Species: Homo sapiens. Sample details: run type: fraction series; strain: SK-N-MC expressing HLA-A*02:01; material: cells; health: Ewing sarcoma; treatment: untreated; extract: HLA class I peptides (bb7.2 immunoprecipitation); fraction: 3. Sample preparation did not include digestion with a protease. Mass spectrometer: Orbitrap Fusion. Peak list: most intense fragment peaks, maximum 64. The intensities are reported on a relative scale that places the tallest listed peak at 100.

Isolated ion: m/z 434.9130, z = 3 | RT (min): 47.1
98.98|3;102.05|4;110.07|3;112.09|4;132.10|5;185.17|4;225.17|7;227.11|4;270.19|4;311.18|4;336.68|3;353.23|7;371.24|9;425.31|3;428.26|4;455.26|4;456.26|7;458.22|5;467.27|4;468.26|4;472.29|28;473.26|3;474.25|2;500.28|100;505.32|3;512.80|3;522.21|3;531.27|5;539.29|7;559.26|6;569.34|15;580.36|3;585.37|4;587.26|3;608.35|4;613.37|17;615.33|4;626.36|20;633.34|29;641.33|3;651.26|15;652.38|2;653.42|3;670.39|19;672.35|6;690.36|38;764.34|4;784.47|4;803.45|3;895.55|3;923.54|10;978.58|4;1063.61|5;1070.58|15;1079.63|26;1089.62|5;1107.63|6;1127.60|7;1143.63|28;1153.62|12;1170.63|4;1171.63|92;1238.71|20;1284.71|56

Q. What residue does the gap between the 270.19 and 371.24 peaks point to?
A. The two peaks differ by 101.05; this matches threonine (T), residue mass 101.05.

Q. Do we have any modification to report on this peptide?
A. Yes, it carries oxidation on M9.

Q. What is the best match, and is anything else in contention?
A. RLTEIGPRM[+15.9949]TL (prob. 99%)

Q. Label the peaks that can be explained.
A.
m/z 500.28: b_4
m/z 1171.63: b_10
m/z 690.36: y_6
m/z 633.34: y_5
m/z 1143.63: a_10
m/z 472.29: a_4
m/z 626.36: y_6-CH4SO
m/z 670.39: b_6
m/z 613.37: b_5
m/z 1070.58: b_9
m/z 569.34: y_5-CH4SO
m/z 1153.62: b_10-H2O
m/z 923.54: b_8
m/z 371.24: b_3
m/z 353.23: b_3-H2O
m/z 672.35: y_6-H2O
m/z 1107.63: b_10-CH4SO
m/z 132.10: y_1
m/z 458.22: internal GPRM[+15.9949]
m/z 102.05: immonium E
m/z 585.37: a_5
m/z 270.19: b_2
m/z 112.09: immonium R-NH3
m/z 615.33: y_5-H2O
m/z 311.18: internal GPR
m/z 336.68: y_6-H2O^2
m/z 895.55: a_8
m/z 803.45: y_7
m/z 652.38: b_6-H2O

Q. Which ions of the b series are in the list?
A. b2, b3, b4, b5, b6, b8, b9 and b10.